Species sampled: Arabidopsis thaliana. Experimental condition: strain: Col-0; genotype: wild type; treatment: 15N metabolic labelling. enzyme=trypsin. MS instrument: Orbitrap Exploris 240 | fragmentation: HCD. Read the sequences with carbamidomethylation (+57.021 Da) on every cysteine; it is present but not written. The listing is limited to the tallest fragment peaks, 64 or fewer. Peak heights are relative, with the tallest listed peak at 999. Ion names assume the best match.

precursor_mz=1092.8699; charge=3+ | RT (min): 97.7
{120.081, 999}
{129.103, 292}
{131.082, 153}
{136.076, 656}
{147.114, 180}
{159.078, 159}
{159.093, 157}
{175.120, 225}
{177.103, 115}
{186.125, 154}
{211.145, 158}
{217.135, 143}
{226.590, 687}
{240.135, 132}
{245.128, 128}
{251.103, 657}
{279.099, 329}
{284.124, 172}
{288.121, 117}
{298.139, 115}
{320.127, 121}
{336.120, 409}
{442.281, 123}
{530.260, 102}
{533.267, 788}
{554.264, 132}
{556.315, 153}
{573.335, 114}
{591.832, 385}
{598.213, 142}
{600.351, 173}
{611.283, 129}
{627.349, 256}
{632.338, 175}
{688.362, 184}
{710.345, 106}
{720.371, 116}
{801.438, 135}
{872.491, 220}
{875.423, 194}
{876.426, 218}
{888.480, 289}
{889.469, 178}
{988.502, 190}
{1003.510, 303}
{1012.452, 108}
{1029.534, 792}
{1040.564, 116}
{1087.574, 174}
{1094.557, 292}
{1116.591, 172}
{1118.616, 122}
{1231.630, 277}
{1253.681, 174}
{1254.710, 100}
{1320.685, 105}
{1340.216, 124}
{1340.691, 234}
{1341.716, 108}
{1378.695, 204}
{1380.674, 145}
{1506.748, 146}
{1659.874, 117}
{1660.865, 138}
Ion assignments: 147.114 is y1; 573.335 is y5; 688.362 is y6; 801.438 is y7; 888.480 is y8; 1003.510 is y9; 1116.591 is y10; 1231.630 is y11; 1378.695 is y12; 1506.748 is y13; 279.099 is b2; 336.120 is b3; 598.213 is b5; 1012.452 is b9; 129.103 is y1-18; 556.315 is y5-17; 251.103 is a2; 298.139 is internal-PAE; 320.127 is internal-GFD; 600.351 is internal-PFGLGK; 120.081 is Imm-F; 136.076 is Imm-Y
Peptide candidates: {"DYGFDPFGLGKPAEYLQFDLDSLDQNLAK": 0.50, "DYGFDPFGLGKPAEYLQFDIDSLDQNLAK": 0.50}